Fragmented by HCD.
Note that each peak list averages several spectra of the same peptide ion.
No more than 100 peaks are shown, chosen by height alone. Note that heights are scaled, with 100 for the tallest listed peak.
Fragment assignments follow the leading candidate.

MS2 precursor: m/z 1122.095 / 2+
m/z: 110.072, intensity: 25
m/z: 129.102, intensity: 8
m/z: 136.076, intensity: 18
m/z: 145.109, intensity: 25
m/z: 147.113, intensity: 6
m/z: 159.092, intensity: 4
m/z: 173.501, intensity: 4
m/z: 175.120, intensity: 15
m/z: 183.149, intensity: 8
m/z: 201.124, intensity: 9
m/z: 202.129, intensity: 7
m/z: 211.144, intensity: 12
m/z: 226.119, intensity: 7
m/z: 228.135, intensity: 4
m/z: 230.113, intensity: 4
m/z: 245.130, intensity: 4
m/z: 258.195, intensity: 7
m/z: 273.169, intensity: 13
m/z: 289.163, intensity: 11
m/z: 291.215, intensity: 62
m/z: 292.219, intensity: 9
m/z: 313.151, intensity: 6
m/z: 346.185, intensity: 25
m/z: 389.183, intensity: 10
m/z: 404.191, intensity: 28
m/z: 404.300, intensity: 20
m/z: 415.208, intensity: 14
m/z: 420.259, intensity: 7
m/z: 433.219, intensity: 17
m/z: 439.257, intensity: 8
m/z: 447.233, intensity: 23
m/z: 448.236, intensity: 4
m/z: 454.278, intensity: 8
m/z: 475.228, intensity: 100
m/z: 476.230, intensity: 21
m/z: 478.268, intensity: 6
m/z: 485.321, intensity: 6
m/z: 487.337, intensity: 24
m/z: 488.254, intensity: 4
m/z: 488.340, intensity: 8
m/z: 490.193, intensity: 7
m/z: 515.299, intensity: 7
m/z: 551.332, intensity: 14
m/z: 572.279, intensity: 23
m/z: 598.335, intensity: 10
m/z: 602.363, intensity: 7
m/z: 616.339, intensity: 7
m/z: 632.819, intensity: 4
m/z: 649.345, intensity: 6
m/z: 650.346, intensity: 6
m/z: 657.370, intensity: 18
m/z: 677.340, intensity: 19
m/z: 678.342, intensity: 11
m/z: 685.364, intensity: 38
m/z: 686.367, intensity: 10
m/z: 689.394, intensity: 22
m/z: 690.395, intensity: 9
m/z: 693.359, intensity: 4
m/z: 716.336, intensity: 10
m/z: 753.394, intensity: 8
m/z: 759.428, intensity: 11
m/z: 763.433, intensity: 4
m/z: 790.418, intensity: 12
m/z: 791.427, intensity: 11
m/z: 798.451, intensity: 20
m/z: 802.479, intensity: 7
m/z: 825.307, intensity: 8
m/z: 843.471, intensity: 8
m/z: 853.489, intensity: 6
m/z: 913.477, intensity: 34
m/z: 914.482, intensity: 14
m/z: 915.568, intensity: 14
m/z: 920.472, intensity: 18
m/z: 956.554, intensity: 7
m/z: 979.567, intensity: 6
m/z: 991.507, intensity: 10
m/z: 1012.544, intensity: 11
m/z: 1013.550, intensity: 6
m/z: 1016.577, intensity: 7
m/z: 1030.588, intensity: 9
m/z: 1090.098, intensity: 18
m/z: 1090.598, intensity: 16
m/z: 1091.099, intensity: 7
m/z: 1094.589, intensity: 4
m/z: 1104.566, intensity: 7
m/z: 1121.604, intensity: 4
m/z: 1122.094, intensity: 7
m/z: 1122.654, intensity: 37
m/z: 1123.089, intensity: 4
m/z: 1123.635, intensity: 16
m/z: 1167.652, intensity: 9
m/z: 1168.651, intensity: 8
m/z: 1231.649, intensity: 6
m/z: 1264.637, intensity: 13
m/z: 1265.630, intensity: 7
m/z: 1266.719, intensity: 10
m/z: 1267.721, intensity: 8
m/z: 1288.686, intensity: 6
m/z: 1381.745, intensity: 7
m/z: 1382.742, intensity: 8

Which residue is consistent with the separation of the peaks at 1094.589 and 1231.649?
Observed difference: 137.060. Matching residue: histidine (H). Residue mass: 137.059.

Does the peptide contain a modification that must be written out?
Yes: an iTRAQ 4-plex tag on the N-terminus, oxidation on M16 and an iTRAQ 4-plex tag on K18.

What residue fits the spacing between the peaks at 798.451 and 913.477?
Peak-to-peak difference 115.026; matches aspartate (D), residue mass 115.027.

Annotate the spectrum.
y_1 (291.215) | y_2 (404.300) | y_3 (551.332) | y_5 (753.394) | y_7 (979.567) | y_8 (1094.589) | y_9 (1231.649) | b_2 (289.163) | b_3 (346.185) | b_4 (475.228) | b_5 (572.279) | b_6 (685.364) | b_7 (798.451) | b_8 (913.477) | b_9 (1012.544) | b_11 (1264.637) | b_11²⁺ (632.819) | y_3-CH4SO (487.337) | y_4-CH4SO (602.363) | y_5-CH4SO (689.394) | y_6-CH4SO (802.479) | y_7-CH4SO (915.568) | y_8-CH4SO (1030.588) | y_9-CH4SO (1167.652) | y_10-CH4SO (1266.719) | y_11-CH4SO (1381.745) | a_4 (447.233) | a_6 (657.370) | precursor-CH4SO²⁺ (1090.098) | precursor²⁺ (1122.094) | internal PL-CO (183.149) | internal IS (201.124) | internal PL (211.144) | internal PLID (439.257) | H immonium (110.072) | tag ion (145.109) | y_1 M+1 (292.219) | a_4 M+1 (448.236) | b_4 M+1 (476.230) | y_3-CH4SO M+1 (488.340) | b_6 M+1 (686.367) | y_5-CH4SO M+1 (690.395) | b_8 M+1 (914.482) | b_9 M+1 (1013.550) | precursor-CH4SO²⁺ M+1 (1090.598) | precursor-CH4SO²⁺ M+2 (1091.099) | y_9-CH4SO M+1 (1168.651) | b_11 M+1 (1265.630) | y_10-CH4SO M+1 (1267.721) | y_11-CH4SO M+1 (1382.742)

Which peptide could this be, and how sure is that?
(itraq4)-GSGEPLIDVHDLISDM(ox)IK(itraq4) (confidence 99%)